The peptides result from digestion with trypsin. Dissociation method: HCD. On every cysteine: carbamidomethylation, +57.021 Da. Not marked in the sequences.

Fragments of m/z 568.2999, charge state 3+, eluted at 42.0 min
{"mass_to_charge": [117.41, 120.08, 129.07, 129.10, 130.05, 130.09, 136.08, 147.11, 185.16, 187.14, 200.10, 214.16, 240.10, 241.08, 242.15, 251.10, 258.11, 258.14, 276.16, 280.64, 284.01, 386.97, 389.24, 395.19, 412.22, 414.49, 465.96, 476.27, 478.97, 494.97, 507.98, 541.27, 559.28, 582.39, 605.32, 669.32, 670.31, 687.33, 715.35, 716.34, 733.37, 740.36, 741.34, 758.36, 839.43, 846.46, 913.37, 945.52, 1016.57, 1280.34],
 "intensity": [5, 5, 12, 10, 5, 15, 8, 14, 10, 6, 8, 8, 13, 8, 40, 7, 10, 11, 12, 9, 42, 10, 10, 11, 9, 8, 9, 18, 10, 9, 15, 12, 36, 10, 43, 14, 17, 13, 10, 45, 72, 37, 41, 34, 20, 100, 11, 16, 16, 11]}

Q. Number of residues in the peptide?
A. Length: 15 residues.

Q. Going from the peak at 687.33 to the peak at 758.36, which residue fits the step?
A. The observed gap, 71.03, agrees with the residue mass of alanine (A), 71.04.

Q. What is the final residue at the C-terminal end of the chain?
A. K (lysine).

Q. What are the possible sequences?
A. QLSTEQAVLQESLEK, 99%

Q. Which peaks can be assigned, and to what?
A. 129.10 = y1-H2O, 130.09 = y1-NH3, 147.11 = y1, 200.10 = internal QA, 214.16 = a2, 240.10 = internal EQ-H2O, 242.15 = b2, 258.11 = internal EQ, 258.14 = y2-H2O, 276.16 = y2, 389.24 = y3, 412.22 = b4-H2O, 476.27 = y4, 541.27 = b5-H2O, 559.28 = b5, 605.32 = y5, 669.32 = b6-H2O, 670.31 = b6-NH3, 687.33 = b6, 716.34 = y6-NH3, 733.37 = y6, 740.36 = b7-H2O, 741.34 = b7-NH3, 758.36 = b7, 839.43 = b8-H2O, 846.46 = y7, 945.52 = y8, 1016.57 = y9

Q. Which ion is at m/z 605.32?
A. You are looking at y5 at m/z 605.32, which corresponds to the last 5 residues (ESLEK), charge 1+.

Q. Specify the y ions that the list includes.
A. y1, y2, y3, y4, y5, y6, y7, y8 and y9.